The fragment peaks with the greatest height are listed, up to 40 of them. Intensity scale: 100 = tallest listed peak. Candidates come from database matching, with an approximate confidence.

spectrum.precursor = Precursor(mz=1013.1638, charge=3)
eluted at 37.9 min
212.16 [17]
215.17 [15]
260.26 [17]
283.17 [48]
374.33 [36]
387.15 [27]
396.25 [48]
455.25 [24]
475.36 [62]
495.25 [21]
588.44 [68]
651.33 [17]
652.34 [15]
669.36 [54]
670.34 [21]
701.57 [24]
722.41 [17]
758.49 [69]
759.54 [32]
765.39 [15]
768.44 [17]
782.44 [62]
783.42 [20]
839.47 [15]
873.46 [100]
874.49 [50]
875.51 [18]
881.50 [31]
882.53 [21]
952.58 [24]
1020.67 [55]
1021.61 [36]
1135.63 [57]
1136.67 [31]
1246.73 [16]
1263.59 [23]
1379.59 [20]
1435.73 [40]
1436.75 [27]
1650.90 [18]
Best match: LTGDPNAIVATGNYNTGDQDFN[+0.9840]GILTNIK
Confidence in the match: almost certain, 98%
Next best: n/a
Chemical formula: C131H205N35O48; Monoisotopic mass: 3036.4676 Da; Mass error: +0.6 ppm; Intensity explained: 80%; Order taken from the database: L1-T2, G3-D4, P5-A7, T11-Y14, N15-T16, G17-D18, I28-K29
Assignments: 215.17 is b2 | 260.26 is y2 | 374.33 is y3 | 387.15 is b4 | 475.36 is y4 | 588.44 is y5 | 651.33 is b7-H2O | 669.36 is b7 | 670.34 is b7 M+1 | 701.57 is y6 | 758.49 is y7 | 759.54 is y7 M+1 | 765.39 is b8-NH3 | 782.44 is b8 | 783.42 is b8 M+1 | 873.46 is y8 | 874.49 is y8 M+1 | 881.50 is b9 | 882.53 is b9 M+1 | 952.58 is b10 | 1020.67 is y9 | 1021.61 is y9 M+1 | 1135.63 is y10 | 1136.67 is y10 M+1 | 1246.73 is y11-NH3 | 1263.59 is y11 | 1435.73 is y13 | 1436.75 is y13 M+1 | 1650.90 is y15

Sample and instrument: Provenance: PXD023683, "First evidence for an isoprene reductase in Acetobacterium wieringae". Sample details: organism: enrichment culture (Acetobacterium wieringae and Comamonas sp.); material: cells; medium: H2/bicarbonate minimal medium; treatment: isoprene; time: 10 days. Proteins were digested with trypsin. MS/MS on Orbitrap Fusion Lumos, fragmentation by HCD. The fragment scans are low resolution (about ±0.5 m/z).